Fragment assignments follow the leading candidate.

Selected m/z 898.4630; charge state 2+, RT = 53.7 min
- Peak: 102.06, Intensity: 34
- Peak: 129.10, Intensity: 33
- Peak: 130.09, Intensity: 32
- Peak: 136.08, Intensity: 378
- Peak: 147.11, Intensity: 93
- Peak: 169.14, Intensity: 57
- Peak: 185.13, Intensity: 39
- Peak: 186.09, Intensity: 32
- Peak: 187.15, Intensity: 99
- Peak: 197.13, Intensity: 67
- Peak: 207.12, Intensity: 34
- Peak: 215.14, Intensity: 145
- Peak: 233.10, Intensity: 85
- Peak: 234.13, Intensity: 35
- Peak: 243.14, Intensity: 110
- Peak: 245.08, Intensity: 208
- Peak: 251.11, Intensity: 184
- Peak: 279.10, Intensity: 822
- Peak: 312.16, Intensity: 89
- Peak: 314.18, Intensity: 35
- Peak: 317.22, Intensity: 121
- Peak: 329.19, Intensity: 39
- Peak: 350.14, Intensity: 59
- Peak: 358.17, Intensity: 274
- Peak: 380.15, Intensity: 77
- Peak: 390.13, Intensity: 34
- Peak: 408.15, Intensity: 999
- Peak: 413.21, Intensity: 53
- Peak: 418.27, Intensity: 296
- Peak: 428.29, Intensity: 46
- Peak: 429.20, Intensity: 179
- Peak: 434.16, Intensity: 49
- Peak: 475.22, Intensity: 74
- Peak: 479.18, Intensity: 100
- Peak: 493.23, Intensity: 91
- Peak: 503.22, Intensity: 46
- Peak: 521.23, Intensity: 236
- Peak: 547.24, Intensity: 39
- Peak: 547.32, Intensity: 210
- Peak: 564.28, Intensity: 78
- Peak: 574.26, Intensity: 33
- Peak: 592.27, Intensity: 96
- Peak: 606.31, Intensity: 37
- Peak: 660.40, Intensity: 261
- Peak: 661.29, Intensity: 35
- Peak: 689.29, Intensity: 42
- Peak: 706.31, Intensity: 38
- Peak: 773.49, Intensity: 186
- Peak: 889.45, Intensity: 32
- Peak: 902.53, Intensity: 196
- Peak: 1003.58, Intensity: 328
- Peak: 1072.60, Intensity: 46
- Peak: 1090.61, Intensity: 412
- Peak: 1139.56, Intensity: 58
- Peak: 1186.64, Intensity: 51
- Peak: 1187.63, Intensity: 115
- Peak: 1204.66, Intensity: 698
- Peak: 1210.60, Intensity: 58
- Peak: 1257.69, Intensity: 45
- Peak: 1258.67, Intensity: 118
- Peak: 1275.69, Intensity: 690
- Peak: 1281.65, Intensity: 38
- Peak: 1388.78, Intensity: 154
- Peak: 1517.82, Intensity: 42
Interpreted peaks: 147.11 [y1]; 317.22 [y3]; 418.27 [y4]; 547.32 [y5]; 660.40 [y6]; 773.49 [y7]; 902.53 [y8]; 1003.58 [y9]; 1090.61 [y10]; 1204.66 [y11]; 1275.69 [y12]; 1388.78 [y13]; 1517.82 [y14]; 279.10 [b2]; 408.15 [b3]; 521.23 [b4]; 592.27 [b5]; 706.31 [b6]; 129.10 [y1-H2O]; 130.09 [y1-NH3]; 1072.60 [y10-H2O]; 1186.64 [y11-H2O]; 1187.63 [y11-NH3]; 1257.69 [y12-H2O]; 1258.67 [y12-NH3]; 390.13 [b3-H2O]; 503.22 [b4-H2O]; 574.26 [b5-H2O]; 689.29 [b6-NH3]; 251.11 [a2]; 380.15 [a3]; 493.23 [a4]; 564.28 [a5]; 889.45 [prec-H2O^2+]; 185.13 [internal-LA]; 186.09 [internal-AN]; 215.14 [internal-EL-CO]; 243.14 [internal-EL]; 245.08 [internal-DE]; 314.18 [internal-ELA]; 358.17 [internal-DEL]; 429.20 [internal-DELA]; 102.06 [Imm-E]; 136.08 [Imm-Y]
Match: YDELANSTEILETGIK
ID confidence: 99%
PTMs: none; Calculated mass: 1794.8887 Da; Mass error: +12.6 ppm; Intensity explained: 88%; Bond coverage: 13 of 15; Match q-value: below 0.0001; Neutral mass: 1794.911 Da; Residues whose order the peaks leave open: Y1-D2, G14-I15

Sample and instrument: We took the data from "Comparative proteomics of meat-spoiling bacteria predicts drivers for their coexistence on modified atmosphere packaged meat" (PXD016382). Conditions of this sample: material: bacterial cells; medium: meat simulation medium; time: exponential growth phase. The protease here was trypsin. How were the spectra acquired? On Q Exactive HF-X, using HCD.